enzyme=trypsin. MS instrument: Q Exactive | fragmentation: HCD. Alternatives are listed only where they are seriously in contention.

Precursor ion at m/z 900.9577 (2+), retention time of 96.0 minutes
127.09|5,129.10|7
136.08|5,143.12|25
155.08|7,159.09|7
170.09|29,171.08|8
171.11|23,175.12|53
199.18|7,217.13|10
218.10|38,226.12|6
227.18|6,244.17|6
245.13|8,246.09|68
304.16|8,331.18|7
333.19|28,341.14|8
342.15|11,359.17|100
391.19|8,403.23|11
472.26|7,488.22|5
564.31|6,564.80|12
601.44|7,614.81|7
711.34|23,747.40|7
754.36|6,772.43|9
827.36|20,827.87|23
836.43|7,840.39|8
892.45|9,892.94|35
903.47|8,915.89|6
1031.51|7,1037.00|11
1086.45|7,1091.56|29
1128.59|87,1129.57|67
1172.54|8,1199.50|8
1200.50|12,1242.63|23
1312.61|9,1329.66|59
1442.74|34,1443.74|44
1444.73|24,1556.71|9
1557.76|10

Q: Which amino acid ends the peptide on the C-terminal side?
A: Arginine, i.e. R.

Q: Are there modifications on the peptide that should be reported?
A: No modifications to list.

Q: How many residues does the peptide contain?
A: Peptide length = 15 residues.

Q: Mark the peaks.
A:
* 175.12 = y1 +R
* 304.16 = y2 +E
* 403.23 = y3 +V
* 772.43 = y6 +QQL
* 903.47 = y7 +M
* 1031.51 = y8 +Q
* 1128.59 = y9 +P
* 564.80 = y9++
* 1242.63 = y10 +N
* 1329.66 = y11 +S
* 1442.74 = y12 +L
* 246.09 = b2 +NM
* 359.17 = b3 +I
* 472.26 = b4 +L
* 1312.61 = y11-NH3
* 342.15 = b3-NH3
* 218.10 = a2
* 331.18 = a3
* 892.45 = p-NH3++
* 199.18 = internal IL-CO
* 226.12 = internal PQ
* 227.18 = internal IL
* 245.13 = internal MI
* 1443.74 = y12 isotope

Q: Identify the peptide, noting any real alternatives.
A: {"NMILSNPQMQQLVER": "firm"}

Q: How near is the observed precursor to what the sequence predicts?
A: Calculated m/z 900.9584 implies an error of -0.8 ppm.

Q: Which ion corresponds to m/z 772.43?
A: The identity of the m/z 772.43 peak is y6: the last 6 residues (QQLVER), charge 1+.

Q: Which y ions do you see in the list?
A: y1, y2, y3, y6, y7, y8, y9, y10, y11 and y12.

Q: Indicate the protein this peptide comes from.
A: Ubiquitin-like domain-containing protein (NEMVEDRAFT_v1g132153, A7SUC7), residues 180 to 194.